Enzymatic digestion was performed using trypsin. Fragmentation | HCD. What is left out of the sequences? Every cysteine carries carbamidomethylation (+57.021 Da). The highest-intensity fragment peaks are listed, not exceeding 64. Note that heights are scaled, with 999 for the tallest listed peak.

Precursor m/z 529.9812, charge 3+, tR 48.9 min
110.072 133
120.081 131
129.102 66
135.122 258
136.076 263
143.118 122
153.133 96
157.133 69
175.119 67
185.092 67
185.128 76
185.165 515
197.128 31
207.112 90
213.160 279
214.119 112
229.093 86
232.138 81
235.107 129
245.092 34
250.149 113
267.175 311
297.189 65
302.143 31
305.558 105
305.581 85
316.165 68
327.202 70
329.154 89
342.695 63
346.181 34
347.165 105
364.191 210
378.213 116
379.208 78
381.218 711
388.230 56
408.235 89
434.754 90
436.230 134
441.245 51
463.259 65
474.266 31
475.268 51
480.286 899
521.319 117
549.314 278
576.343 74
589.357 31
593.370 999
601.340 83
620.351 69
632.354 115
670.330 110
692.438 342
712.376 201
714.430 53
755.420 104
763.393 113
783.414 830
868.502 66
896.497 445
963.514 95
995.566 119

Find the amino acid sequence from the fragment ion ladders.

Precursor (3+) at m/z 529.9812: neutral mass 1586.922 Da.

y series, C-terminal residue first, counted from water plus a proton (19.018):
y1 153.133: +134.115 = K(+6.02)
y2 267.175: +114.042 = N
y3 381.218: +114.043 = N
y4 480.286: +99.068 = V
y5 593.370: +113.084 = L/I
y6 692.438: +99.068 = V
What remains between the final y ion and the whole peptide (MH+)? 895.49 = residues not identified by this step

From a start of one proton (1.007), the b ions read from the N-terminal end:
b 436.230: +435.223 = residues not identified by this step
b 549.314: +113.084 = L/I
b 712.376: +163.062 = Y
b 783.414: +71.038 = A
b 896.497: +113.083 = L/I
b 995.566: +99.069 = V

So far the sequence reads {435.223}LYALVLVNNK[Label:13C(6)], with masses in place of the unread parts. Any L could be I.

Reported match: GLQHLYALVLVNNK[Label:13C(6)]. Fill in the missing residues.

- GLQH: calculated 435.223, observed 435.223
Whole peptide: calculated 1586.924 Da, measured 1586.922.

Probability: 99%
Peak identities:
593.37: y5
480.29: y4
783.41: b7
381.22: y3
185.17: int(LV-CO)
896.50: b8
692.44: y6
267.18: y2
213.16: int(LV)
549.31: b5
136.08: imm. Y
135.12: y1-H2O
364.19: y3-NH3
712.38: b6
436.23: b4
110.07: imm. H
235.11: int(YA)
143.12: a2
995.57: b9
521.32: a5
250.15: y2-NH3
214.12: int(VN)
755.42: a7
153.13: y1
207.11: int(YA-CO)
408.24: a4
229.09: int(NN)
379.21: int(LQH)
185.13: int(AL)
576.34: y5-NH3
327.20: int(LVN)
157.13: int(AL-CO)
868.50: a8
463.26: y4-NH3
297.19: y5++
441.25: int(LVNN)